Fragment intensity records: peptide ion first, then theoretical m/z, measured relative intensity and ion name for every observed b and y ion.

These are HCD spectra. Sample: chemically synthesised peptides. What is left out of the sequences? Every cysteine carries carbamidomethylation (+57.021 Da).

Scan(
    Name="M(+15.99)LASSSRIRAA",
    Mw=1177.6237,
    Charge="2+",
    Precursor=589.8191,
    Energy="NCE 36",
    peak_list=[(161.092,20,"y2"),(261.127,100,"b2"),(317.193,27,"y3"),(332.164,53,"b3"),(337.209,27,"y6^2+"),(380.725,20,"y7^2+"),(424.241,20,"y8^2+"),(430.277,47,"y4"),(459.759,40,"y9^2+"),(509.777,40,"b9^2+"),(516.301,87,"y10^2+"),(545.295,13,"b10^2+"),(749.361,20,"b7"),(760.442,27,"y7"),(847.474,33,"y8"),(918.512,60,"y9")]
)

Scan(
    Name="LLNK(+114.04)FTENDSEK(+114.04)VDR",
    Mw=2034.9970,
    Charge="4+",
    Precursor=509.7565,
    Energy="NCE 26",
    peak_list=[(175.119,13,"y1"),(227.175,54,"b2"),(290.146,29,"y2"),(292.182,9,"b4^2+"),(316.180,13,"y4^2+"),(341.218,8,"b3"),(365.716,7,"b5^2+"),(380.701,5,"y5^2+"),(389.214,52,"y3"),(416.240,8,"b6^2+"),(424.217,28,"y6^2+"),(436.201,6,"y10^3+"),(480.761,5,"b7^2+"),(481.731,20,"y7^2+"),(485.223,4,"y11^3+"),(538.752,42,"y8^2+"),(565.936,29,"y12^3+"),(583.356,16,"b4"),(603.273,43,"y9^2+"),(603.950,93,"y13^3+"),(631.352,31,"y4"),(641.645,50,"y14^3+"),(653.797,100,"y10^2+"),(727.331,48,"y11^2+"),(730.425,12,"b5"),(760.395,16,"y5"),(831.472,3,"b6"),(847.427,24,"y6"),(848.400,22,"y12^2+"),(905.422,7,"y13^2+"),(962.454,10,"y7"),(1076.497,15,"y8"),(1205.539,3,"y9")]
)

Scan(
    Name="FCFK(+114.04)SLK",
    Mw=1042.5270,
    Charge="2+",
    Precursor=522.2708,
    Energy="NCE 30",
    peak_list=[(147.113,23,"y1"),(260.197,5,"y2"),(308.106,34,"b2"),(347.229,19,"y3"),(448.737,21,"y6^2+"),(455.175,2,"b3"),(589.367,24,"y4"),(697.313,2,"b4"),(736.435,100,"y5"),(784.345,2,"b5"),(896.466,48,"y6")]
)

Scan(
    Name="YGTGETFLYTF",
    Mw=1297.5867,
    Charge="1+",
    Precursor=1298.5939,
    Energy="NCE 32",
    peak_list=[(166.086,22,"y1"),(221.092,27,"b2"),(267.134,49,"y2"),(322.140,44,"b3"),(379.161,27,"b4"),(430.197,22,"y3"),(508.204,100,"b5"),(609.251,76,"b6"),(756.320,95,"b7"),(869.404,83,"b8")]
)

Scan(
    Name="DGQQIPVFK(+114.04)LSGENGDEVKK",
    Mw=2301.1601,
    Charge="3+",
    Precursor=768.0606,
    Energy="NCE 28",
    peak_list=[(147.113,4,"y1"),(173.056,4,"b2"),(275.208,3,"y2"),(301.114,12,"b3"),(374.276,2,"y3"),(429.173,24,"b4"),(503.319,3,"y4"),(542.257,12,"b5"),(675.367,2,"y6"),(709.368,4,"y12^2+"),(782.902,10,"y13^2+"),(789.410,4,"y7"),(832.436,3,"y14^2+"),(880.963,100,"y15^2+"),(885.446,2,"b8"),(918.453,3,"y8"),(937.505,18,"y16^2+"),(975.474,6,"y9"),(1001.534,7,"y17^2+"),(1062.506,13,"y10"),(1175.590,7,"y11")]
)

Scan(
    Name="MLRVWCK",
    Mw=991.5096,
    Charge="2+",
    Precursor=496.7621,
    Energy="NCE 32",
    peak_list=[(147.113,49,"y1"),(245.132,9,"b2"),(307.143,66,"y2"),(343.694,10,"b5^2+"),(374.700,2,"y5^2+"),(401.233,36,"b3"),(423.709,8,"b6^2+"),(431.242,12,"y6^2+"),(493.223,15,"y3"),(500.301,35,"b4"),(592.291,10,"y4"),(686.381,100,"b5"),(748.392,27,"y5"),(846.411,45,"b6"),(861.476,27,"y6")]
)

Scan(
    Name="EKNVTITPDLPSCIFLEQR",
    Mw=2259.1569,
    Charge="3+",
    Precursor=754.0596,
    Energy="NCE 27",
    peak_list=[(175.119,9,"y1"),(303.178,20,"y2"),(372.188,6,"b3"),(432.220,20,"y3"),(471.256,9,"b4"),(483.247,4,"y7^2+"),(545.304,30,"y4"),(556.303,4,"b10^2+"),(575.290,100,"y9^2+"),(631.832,14,"y10^2+"),(685.388,21,"b6"),(692.373,53,"y5"),(737.872,13,"y12^2+"),(786.436,43,"b7"),(788.395,14,"y13^2+"),(805.457,22,"y6"),(965.487,26,"y7"),(998.515,36,"b9"),(1052.519,32,"y8"),(1111.599,41,"b10"),(1149.572,87,"y9")]
)